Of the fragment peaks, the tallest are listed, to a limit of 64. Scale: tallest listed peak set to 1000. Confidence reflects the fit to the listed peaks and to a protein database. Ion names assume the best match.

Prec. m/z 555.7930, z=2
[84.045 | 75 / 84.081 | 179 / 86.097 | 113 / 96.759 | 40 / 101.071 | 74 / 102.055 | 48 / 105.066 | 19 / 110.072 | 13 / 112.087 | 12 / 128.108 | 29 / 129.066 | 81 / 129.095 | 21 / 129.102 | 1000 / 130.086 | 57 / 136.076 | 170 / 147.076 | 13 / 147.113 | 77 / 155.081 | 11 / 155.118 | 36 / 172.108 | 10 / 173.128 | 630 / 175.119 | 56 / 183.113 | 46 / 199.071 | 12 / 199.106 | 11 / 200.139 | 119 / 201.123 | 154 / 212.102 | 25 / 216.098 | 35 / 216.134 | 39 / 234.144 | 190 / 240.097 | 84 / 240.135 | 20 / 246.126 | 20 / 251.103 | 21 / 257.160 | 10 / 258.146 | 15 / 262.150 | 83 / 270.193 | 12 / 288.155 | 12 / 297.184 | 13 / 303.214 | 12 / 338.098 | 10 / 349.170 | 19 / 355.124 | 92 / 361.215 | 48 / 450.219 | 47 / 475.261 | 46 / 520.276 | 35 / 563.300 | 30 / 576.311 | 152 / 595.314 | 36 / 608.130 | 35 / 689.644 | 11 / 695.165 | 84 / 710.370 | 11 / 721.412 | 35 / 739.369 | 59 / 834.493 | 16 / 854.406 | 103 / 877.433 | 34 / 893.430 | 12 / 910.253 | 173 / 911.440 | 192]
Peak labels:
147.113: y1 +K
234.144: y2 +S
349.170: y3 +D
450.219: y4 +T
563.300: y5 +L
710.370: y6 +F
911.440: y9 +GGS
520.276: y10++ +K
200.139: b2 +AK
257.160: b3 +G
877.433: b9
129.102: y1-H2O
130.086: y1-NH3
216.134: y2-H2O
893.430: y9-H2O
183.113: b2-NH3
240.135: b3-NH3
84.081: imm. K-NH3
86.097: imm. L/I
Shortlist:
1. AKGGSFLTDSK | 99%
Mods: none
Formula: C48H79N13O17
Calculated monoisotopic mass: 1109.5717 Da
Matched intensity: 45%
Bond coverage: 9 of 10
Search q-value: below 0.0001
Source protein: MAM domain-containing protein (TRIADDRAFT_64188, B3S5U0)
Residues: 1518-1528
Neutral mass: 1109.571 Da

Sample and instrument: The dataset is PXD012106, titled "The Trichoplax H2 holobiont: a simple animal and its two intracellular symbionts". Sample organism: Trichoplax sp. H2. Sample conditions: material: whole animals. The peptides result from digestion with trypsin. Mass spectrometer: Q Exactive. Fragmentation method: HCD.